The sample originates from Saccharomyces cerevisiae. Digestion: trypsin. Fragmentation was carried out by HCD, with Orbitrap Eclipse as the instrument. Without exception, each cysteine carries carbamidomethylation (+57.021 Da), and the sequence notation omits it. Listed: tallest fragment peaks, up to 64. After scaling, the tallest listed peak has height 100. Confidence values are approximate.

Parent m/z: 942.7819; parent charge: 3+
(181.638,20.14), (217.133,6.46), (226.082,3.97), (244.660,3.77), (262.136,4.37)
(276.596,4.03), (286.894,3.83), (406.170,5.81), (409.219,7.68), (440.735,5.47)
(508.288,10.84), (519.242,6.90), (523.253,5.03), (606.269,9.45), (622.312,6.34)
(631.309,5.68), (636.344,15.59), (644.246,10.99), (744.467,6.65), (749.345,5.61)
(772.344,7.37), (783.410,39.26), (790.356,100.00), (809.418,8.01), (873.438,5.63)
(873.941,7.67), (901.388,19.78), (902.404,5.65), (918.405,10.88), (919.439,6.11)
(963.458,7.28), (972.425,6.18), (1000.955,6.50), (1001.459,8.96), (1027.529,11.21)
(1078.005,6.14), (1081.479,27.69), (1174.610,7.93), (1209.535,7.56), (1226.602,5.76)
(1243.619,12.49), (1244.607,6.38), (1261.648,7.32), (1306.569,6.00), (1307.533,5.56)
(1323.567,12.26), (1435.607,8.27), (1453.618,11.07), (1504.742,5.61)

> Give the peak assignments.
y2 262.136 | int NQY 406.170 | b4 409.219 | b8++ 440.735 | b5 508.288 | y4 519.242 | y5 606.269 | b11-H2O++ 622.312 | b6 636.344 | y7-H2O 772.344 | b7 783.410 | y7 790.356 | b14++ 809.418 | b15++ 873.438 | b15++ 13C 873.941 | y8-NH3 901.388 | y8 918.405 | b9 1027.529 | y9 1081.479 | b10 1174.610 | y10 1209.535 | b11-H2O 1243.619 | b11-NH3 1244.607 | b11 1261.648 | y11-NH3 1306.569 | y11 1323.567 | y12-NH3 1435.607

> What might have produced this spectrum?
1. LSHAVQFPFFSIENQYQPSSQEDK (confident)

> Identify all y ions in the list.
y2, y4, y5, y7, y8, y9, y10 and y11.

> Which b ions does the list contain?
b4, b5, b6, b7, b8, b9, b10, b11, b14 and b15.

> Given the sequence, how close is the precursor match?
The deviation from the calculated m/z of 942.7838 is -2.1 ppm.

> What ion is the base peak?
The peak at m/z 790.356 is the ion y7, which here means the last 7 residues (PSSQEDK), charge 1+.